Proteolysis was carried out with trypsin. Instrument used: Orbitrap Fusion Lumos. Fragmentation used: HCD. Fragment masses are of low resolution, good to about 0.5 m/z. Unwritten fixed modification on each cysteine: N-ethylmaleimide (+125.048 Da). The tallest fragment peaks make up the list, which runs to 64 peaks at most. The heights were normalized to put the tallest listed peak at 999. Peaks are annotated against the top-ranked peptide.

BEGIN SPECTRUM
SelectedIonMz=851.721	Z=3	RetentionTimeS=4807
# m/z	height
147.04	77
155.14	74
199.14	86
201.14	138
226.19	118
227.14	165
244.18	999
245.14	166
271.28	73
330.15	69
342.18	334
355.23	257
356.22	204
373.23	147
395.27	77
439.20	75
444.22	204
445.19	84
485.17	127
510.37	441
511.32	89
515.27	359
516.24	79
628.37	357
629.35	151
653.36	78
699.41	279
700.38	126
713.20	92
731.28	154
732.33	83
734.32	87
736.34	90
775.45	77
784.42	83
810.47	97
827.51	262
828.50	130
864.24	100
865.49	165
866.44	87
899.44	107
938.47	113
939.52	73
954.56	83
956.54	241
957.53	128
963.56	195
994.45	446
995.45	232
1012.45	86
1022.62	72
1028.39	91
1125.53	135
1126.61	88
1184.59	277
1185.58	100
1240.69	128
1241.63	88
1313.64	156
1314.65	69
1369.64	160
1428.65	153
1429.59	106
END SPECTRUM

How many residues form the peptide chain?
The peptide has 23 residues.

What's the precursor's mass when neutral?
Computed: 2552.141 Da. Method: (m/z − 1.00728) × 3.

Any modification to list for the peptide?
No, there is none to report.

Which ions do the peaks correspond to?
244.18  y2+
994.45  b10+
510.37  b6+
515.27  y5+
628.37  y6+
342.18  b4+
699.41  y7+
1184.59  y10+
827.51  y8+
355.23  y3-H2O+
956.54  y9+
995.45  b10+ isotope
444.22  y4+
963.56  b17++
865.49  b9+
227.14  y2-NH3+
1369.64  b13+
1313.64  y11+
1428.65  y12+
629.35  y6+ isotope
373.23  y3+
1125.53  b11+
828.50  y8+ isotope
957.53  y9+ isotope
1240.69  b12+
700.38  y7+ isotope
226.19  y2-H2O+
938.47  y9-H2O+
1429.59  y12+ isotope
864.24  b15++
1185.58  y10+ isotope
810.47  y8-NH3+
736.34  b8+
511.32  b6+ isotope
1126.61  b11+ isotope
1241.63  b12+ isotope
866.44  b9+ isotope
445.19  y4+ isotope
954.56  b17-H2O++
516.24  y5+ isotope
147.04  y1+
439.20  b5+
271.28  b3+
1022.62  y17++
1314.65  y11+ isotope

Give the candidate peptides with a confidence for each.
1. KAAAPAPEEEMDECEQALAAEPK 99%

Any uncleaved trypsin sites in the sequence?
The number of missed sites is 1: after K1.